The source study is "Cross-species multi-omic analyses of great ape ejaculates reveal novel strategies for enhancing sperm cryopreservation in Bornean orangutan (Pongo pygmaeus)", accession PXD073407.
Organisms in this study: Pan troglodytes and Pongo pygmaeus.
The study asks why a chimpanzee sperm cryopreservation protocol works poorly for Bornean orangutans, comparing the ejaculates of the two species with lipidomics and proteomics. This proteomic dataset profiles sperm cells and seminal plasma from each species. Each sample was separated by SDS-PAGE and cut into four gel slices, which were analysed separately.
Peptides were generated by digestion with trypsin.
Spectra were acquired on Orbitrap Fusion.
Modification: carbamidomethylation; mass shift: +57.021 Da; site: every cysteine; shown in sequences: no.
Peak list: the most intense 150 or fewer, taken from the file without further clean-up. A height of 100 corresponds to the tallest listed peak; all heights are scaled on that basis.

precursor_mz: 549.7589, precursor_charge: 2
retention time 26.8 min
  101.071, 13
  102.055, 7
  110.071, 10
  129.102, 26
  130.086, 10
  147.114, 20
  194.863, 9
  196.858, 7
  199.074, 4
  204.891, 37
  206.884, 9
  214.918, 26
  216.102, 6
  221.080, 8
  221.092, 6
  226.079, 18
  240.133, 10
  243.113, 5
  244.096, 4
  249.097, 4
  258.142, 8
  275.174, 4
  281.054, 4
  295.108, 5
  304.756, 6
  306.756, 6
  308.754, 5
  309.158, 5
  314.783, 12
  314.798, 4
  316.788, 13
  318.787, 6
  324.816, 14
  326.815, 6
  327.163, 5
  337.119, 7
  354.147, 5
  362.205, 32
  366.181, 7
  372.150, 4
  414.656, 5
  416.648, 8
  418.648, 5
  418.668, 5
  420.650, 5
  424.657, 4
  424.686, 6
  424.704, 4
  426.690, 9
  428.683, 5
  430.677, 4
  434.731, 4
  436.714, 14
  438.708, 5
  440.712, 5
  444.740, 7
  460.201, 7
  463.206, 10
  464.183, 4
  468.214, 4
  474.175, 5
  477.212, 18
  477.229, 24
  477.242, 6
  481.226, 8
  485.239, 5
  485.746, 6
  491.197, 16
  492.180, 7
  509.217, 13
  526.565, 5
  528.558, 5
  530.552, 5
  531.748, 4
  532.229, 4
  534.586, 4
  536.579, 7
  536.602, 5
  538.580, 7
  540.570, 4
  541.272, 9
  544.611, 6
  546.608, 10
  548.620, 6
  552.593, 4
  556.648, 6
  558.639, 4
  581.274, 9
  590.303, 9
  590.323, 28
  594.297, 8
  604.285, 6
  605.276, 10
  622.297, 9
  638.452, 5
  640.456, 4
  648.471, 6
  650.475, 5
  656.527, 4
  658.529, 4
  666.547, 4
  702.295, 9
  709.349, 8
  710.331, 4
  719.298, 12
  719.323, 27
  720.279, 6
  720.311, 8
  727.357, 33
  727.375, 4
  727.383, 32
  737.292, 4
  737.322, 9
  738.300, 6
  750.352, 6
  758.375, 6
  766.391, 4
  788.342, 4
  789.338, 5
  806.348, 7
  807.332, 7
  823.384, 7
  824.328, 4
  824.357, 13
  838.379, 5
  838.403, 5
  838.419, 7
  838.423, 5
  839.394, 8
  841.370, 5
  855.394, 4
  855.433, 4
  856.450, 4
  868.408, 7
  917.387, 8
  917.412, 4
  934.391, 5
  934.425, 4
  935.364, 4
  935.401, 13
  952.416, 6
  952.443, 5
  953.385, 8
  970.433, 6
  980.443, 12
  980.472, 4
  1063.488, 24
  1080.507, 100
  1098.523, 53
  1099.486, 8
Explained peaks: immonium Q 101.071, a1 102.055, immonium H 110.071, y1-H2O 129.102, y1-NH3 130.086, y1 147.114, a2 216.102, b2-H2O 226.079, b2 244.096, y2-NH3 258.142, y2 275.174, b3-H2O 354.147, y3 362.205, int(HLD) 366.181, b3 372.150, y4-NH3 460.201, y4 477.229, y8++ 485.239, b4-H2O 491.197, b4-NH3 492.180, b4 509.217, y5 590.323, b5-H2O 604.285, b5-NH3 605.276, b5 622.297, y6-H2O 709.349, b6-H2O 719.323, b6-NH3 720.311, y6 727.383, b6 737.322, b7-H2O 806.348, b7-NH3 807.332, b7 824.357, y7-NH3 838.419, y7 855.433, b8-H2O 934.391, b8-NH3 935.401, b8 952.416, y8-NH3 952.443, precursor 1098.523
Putative peptide: ENQHLDSQK
Est. probability: 0.99
Formula: C44H71N15O18; Theoretical neutral mass: 1097.5102 Da; Backbone bonds with an ion: 8 of 8; Neutral mass: 1097.503 Da; Order not shown by the fragments: none